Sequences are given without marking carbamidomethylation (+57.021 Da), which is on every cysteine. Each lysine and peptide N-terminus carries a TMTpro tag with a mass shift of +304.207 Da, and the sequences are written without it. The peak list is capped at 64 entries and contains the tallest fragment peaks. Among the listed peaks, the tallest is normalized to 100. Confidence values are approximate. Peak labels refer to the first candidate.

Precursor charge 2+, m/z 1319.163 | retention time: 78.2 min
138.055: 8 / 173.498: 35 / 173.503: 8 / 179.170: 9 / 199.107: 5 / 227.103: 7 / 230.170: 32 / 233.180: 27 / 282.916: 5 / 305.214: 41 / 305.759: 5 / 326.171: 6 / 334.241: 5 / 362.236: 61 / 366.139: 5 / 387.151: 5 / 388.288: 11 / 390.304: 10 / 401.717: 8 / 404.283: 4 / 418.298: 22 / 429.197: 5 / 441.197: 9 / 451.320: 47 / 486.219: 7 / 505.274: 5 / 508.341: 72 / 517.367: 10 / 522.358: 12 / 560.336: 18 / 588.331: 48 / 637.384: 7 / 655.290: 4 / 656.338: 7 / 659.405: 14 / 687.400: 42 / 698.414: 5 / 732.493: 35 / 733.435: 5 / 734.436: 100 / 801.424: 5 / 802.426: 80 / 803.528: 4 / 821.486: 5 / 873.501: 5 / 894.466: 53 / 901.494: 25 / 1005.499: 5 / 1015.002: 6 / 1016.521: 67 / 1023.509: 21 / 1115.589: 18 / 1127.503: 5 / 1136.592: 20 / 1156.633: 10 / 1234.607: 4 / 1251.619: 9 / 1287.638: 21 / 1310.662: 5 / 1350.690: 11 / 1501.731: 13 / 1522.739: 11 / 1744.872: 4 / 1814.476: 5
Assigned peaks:
451.32  y1 +K
508.34  y2 +G
637.38  y3 +E
734.44  y4 +P
894.47  y5 +C
1023.51  y6 +E
1136.59  y7 +I
1251.62  y8 +D
1350.69  y9 +V
1522.74  y11 +GD
362.24  b1 +G
588.33  b3 +PE
687.40  b4 +V
802.43  b5 +D
901.49  b6 +V
1016.52  b7 +D
1115.59  b8 +V
1287.64  b10 +GD
1501.73  b12 +VD
1005.50  y6-18
334.24  a1
560.34  a3
659.41  a4
873.50  a6
1310.66  prec-17^2
199.11  int(PE-28)
227.10  int(PE)
326.17  int(PEV)
387.15  int(DVGD)
429.20  int(VDVD)
441.20  int(PEVD)
655.29  int(PEVDVD)
305.21  whole tag
Hits:
1) GPEVDVDVGDVDIECPEGK | almost certain, 99%
PTMs: only the fixed ones | Theoretical neutral mass: 2636.3137 Da | Backbone bonds with an ion: 16 of 18 | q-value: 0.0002 | From protein: AHNAK nucleoprotein (Ahnak, A0ABK0LFP9) | Position in protein: 1759-1777 | Protein's organism: Rattus norvegicus | Order not fixed by the main ion series: P2-E3, G9-D10

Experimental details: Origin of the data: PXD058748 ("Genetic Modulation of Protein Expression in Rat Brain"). The sample is from Rattus norvegicus. The sample: material: whole brain. Cleavage enzyme: trypsin. MS2 spectra: HCD, acquired on Orbitrap Fusion.